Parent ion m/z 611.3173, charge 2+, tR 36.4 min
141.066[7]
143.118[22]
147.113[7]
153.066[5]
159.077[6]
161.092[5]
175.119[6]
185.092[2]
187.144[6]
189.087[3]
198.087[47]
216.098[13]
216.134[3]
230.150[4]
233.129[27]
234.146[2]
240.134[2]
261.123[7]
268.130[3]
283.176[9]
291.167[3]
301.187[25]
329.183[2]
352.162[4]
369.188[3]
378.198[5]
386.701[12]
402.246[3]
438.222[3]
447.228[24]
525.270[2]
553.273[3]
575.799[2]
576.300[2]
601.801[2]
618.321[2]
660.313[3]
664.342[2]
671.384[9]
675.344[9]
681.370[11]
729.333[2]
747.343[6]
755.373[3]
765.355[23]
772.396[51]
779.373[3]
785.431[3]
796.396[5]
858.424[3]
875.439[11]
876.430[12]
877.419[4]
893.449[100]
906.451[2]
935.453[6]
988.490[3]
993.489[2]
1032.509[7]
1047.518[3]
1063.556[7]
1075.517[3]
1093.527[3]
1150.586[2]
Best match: ASGIPDRFSGSK (prob. 99%)
Modified residues: none | Elemental formula: C52H84N16O18 | Calculated mass: 1220.6149 Da | Intensity explained: 55% | Bonds covered: 11 of 11 | Measured neutral mass: 1220.620 Da | Order not fixed by the main ion series: none
Peak assignments: [(141.066, "b2-H2O"), (147.113, "y1"), (159.077, "b2"), (198.087, "b3-H2O"), (216.098, "b3"), (216.134, "y2-H2O"), (234.146, "y2"), (291.167, "y3"), (301.187, "a4"), (329.183, "b4"), (369.188, "PDR internal"), (378.198, "y4"), (438.222, "y8-H2O++"), (447.228, "y8++"), (525.270, "y5"), (575.799, "y11++"), (576.300, "y11++ 13C"), (660.313, "PDRFSG internal"), (664.342, "y6-NH3"), (681.370, "y6"), (779.373, "y7-NH3"), (796.396, "y7"), (875.439, "y8-H2O"), (876.430, "y8-NH3"), (893.449, "y8"), (988.490, "b10"), (1047.518, "a11"), (1063.556, "y10"), (1075.517, "b11"), (1150.586, "y11")]
Another precursor seems to contribute: TSPYPGSEVQR/2 at m/z 610.80, with y1 175.119, b2 189.087, y3 402.246, y5 618.321, y6 675.344, y7 772.396, y8 935.453, y9 1032.509

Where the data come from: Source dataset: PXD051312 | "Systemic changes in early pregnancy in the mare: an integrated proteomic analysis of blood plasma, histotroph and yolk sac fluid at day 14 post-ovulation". Sample source (organism): Equus caballus. Peptides were produced with trypsin as the protease. Spectra were acquired by HCD fragmentation.